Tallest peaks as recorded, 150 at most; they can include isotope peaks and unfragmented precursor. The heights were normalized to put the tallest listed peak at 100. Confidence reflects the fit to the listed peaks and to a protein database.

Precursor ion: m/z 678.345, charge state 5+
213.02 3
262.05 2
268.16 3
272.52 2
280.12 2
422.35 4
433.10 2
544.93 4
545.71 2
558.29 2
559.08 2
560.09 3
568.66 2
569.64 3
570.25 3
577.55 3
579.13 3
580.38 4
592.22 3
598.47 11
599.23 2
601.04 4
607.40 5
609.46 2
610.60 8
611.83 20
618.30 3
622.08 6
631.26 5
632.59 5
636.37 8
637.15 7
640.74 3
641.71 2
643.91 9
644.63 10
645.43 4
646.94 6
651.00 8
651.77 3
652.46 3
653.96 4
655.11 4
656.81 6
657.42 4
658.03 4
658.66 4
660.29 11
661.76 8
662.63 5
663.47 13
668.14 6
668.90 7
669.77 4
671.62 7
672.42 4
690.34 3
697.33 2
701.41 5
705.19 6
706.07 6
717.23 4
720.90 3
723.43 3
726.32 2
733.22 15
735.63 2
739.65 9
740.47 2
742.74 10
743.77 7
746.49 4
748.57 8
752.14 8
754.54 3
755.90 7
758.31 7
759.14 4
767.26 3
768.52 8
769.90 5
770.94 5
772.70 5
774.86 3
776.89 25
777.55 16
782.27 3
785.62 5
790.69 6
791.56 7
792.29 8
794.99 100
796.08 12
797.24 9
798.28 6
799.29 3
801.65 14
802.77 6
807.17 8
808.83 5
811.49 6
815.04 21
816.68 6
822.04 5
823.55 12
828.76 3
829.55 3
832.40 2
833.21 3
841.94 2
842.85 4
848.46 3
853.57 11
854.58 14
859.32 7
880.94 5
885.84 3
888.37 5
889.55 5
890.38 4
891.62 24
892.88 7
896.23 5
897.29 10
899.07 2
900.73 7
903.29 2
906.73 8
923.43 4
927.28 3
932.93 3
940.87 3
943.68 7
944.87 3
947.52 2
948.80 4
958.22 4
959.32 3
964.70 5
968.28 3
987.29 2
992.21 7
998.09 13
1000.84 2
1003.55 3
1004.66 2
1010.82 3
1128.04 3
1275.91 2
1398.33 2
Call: KVITAFNDGLNH[Carbamidomethyl]LDSLKGTFASLSELHC[Carbamidomethyl]DK
Match probability: 25%
Close rivals: [Carbamidomethyl]-KVITAFNDGLNHLDSLKGTFASLSELHC[Carbamidomethyl]DK (confidence 20%); KVITAFNDGLNHLD[Carbamidomethyl]SLKGTFASLSELHC[Carbamidomethyl]DK (confidence 10%)
Measured neutral mass: 3386.689 Da
Fragment assignments (first sequence): 262.05 -> y2, 598.47 -> y16+++, 660.29 -> b6, 733.22 -> y13++ or y19-H2O+++, 801.65 -> y6, 802.77 -> y6 isotope, 815.04 -> y21+++, 853.57 -> y15++, 888.37 -> y7, 897.29 -> y16++

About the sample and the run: For digestion, trypsin was used. Peptides were fragmented with CID. Expect fragment mass errors of up to 0.5 m/z.